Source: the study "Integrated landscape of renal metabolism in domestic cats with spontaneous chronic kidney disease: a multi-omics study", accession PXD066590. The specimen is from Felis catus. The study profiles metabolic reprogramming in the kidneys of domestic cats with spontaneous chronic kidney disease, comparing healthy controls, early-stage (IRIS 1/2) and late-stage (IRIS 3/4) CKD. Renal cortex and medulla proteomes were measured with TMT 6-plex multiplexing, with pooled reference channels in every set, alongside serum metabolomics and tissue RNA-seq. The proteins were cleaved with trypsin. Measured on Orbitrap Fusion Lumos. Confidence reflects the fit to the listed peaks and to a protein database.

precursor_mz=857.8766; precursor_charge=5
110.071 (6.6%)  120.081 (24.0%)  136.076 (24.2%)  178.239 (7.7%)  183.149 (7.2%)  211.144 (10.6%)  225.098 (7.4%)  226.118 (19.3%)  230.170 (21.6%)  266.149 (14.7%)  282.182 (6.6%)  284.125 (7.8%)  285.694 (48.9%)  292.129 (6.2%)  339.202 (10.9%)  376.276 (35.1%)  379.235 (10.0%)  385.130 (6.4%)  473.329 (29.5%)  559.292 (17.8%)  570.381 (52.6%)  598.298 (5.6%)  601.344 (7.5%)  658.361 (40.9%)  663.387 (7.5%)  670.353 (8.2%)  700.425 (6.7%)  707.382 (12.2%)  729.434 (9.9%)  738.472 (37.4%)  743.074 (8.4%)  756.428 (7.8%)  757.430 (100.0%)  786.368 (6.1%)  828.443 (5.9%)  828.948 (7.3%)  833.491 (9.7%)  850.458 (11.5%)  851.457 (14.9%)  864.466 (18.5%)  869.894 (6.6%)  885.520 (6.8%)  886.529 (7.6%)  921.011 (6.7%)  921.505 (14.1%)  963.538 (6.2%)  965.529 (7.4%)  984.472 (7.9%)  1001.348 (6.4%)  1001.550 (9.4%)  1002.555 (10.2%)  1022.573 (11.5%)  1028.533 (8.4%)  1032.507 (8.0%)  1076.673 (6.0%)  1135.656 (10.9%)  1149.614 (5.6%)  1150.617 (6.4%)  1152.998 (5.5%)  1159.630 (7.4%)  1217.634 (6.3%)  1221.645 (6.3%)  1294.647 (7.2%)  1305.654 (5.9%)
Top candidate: [TMT6plex]-AEEVVPPALYQFSQYVC[Carbamidomethyl]EQTGLK[TMT6plex]IPQLPAPPK[TMT6plex]
Certainty: fairly confident
Could also be: none found
Modified residues: a TMT 6/10/11-plex tag on the N-terminus, carbamidomethylation on C17, a TMT 6/10/11-plex tag on K23 and a TMT 6/10/11-plex tag on K32
Theoretical neutral mass: 4284.3477 Da
Mass error: -0.2 ppm
Backbone bonds with an ion: 10 of 31
Order not fixed by the main ion series: A1-E3, P6-A8, Y10-I24, P25-L27, P28-A29
Peak assignments: {"y1": 376.28, "y2": 473.33, "y3": 570.38, "y3^2": 285.69, "y5": 738.47, "y8": 1076.67, "b3": 559.29, "b4": 658.36, "b5": 757.43, "b8": 1022.57, "b9": 1135.66, "a5": 729.43, "int(IP-CO)": 183.15, "int(IP)": 211.14, "int(PQ)": 226.12, "int(PPA)": 266.15, "int(PAL)": 282.18, "int(YQ)": 292.13, "int(IPQ)": 339.20, "int(PPAL)": 379.24, "int(PPALYQ)": 670.35, "imm(F)": 120.08, "imm(Y)": 136.08, "whole tag": 230.17}